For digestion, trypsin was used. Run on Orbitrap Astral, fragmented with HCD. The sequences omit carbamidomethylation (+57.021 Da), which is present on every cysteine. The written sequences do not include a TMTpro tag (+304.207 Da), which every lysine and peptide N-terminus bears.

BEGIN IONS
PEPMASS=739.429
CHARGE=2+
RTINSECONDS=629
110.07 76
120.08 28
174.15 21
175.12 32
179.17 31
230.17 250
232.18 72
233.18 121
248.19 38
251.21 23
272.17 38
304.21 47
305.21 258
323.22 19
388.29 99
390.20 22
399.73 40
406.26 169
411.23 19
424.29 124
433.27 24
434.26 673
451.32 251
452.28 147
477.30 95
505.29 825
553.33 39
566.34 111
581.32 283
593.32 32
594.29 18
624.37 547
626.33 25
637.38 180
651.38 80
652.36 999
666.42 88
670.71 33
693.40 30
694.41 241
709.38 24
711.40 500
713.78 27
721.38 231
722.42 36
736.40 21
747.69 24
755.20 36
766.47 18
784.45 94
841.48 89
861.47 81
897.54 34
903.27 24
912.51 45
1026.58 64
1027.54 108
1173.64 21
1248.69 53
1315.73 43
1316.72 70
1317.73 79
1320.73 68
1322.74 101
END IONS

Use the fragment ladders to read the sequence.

In neutral form, the 2+ precursor at m/z 739.429 has a mass of 1476.843 Da.

Here is the y series, read from the C-terminus and starting from water plus a proton (19.018):
y1 451.32: +432.30 = K(+304.21)
y2 566.34: +115.02 = D
y3 637.38: +71.04 = A
y4 784.45: +147.07 = F
y5 897.54: +113.09 = L/I
y6 1026.58: +129.04 = E
Delta (MH+ - last y): 451.27 = F with the terminal +304.21

Stepping through the b ions from the N-terminus, beginning from a proton (1.007):
b1 452.28: +451.27 = F with the terminal +304.21
b2 581.32: +129.04 = E
b3 694.41: +113.09 = L/I
b4 841.48: +147.07 = F
b5 912.51: +71.03 = A
b6 1027.54: +115.03 = D
Remaining mass between the last b ion and MH+ - H2O: 432.30 = K(+304.21)

The match is FELFADK (calculated mass 1476.847 Da). Caveat: nothing in these steps tells L from I.

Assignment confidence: 99%
Assignments:
| m/z | ion |
|---|---|
| 451.32 | y1 |
| 566.34 | y2 |
| 637.38 | y3 |
| 784.45 | y4 |
| 897.54 | y5 |
| 1026.58 | y6 |
| 452.28 | b1 |
| 581.32 | b2 |
| 694.41 | b3 |
| 841.48 | b4 |
| 912.51 | b5 |
| 1027.54 | b6 |
| 424.29 | a1 |
| 553.33 | a2 |
| 666.42 | a3 |
| 390.20 | internal-ELF |
| 120.08 | imm. F |
| 305.21 | cleaved tag |